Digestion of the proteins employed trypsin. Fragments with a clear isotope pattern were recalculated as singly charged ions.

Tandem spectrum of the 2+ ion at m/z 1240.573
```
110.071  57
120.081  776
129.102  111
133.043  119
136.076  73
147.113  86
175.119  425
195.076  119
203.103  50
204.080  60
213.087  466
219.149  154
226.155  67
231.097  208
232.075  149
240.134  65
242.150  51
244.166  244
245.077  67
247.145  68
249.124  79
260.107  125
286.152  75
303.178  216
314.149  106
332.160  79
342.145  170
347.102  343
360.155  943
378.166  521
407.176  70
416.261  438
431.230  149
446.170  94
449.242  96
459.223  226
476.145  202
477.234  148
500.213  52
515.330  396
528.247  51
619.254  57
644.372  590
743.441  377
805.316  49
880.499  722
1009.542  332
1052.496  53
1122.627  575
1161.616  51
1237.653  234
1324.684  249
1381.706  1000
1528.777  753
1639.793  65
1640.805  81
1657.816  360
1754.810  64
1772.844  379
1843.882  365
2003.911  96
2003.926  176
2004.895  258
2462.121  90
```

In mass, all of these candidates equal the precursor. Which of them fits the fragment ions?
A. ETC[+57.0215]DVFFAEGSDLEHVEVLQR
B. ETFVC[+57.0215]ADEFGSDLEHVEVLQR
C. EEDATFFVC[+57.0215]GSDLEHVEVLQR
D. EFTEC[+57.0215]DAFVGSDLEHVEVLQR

Candidate B: ETFVC[+57.0215]ADEFGSDLEHVEVLQR.

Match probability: 99%
Peak annotations: y(12) (1381.71), b(3)-H2O (360.16), imm F (120.08), y(13) (1528.78), y(7) (880.50), y(5) (644.37), y(9) (1122.63), b(3) (378.17), b(2)-H2O (213.09), y(3) (416.26), y(1) (175.12), y(4) (515.33), y(15) (1772.84), y(6) (743.44), y(16) (1843.88), y(14) (1657.82), internal C[+57.0215]AD (347.10), y(8) (1009.54), y(11) (1324.68), y(10) (1237.65), b(4)-H2O (459.22), y(2) (303.18), b(2) (231.10), internal C[+57.0215]ADE (476.15), internal FV-CO (219.15), internal C[+57.0215]A (232.08), b(4) (477.23), internal VC[+57.0215] (260.11), imm C(cam) (133.04), y(17) (2003.91), a(4) (449.24), internal VC[+57.0215]AD (446.17), y(14)-H2O 13C (1640.81), internal TF (249.12), y(2)-NH3 (286.15), internal FVC[+57.0215] (407.18), internal FV (247.15), internal DE (245.08), y(14)-H2O (1639.79), internal C[+57.0215]A-CO (204.08), b(5)-H2O (619.25), imm H (110.07), internal LQ (242.15), a(2) (203.10), b(7)-H2O (805.32)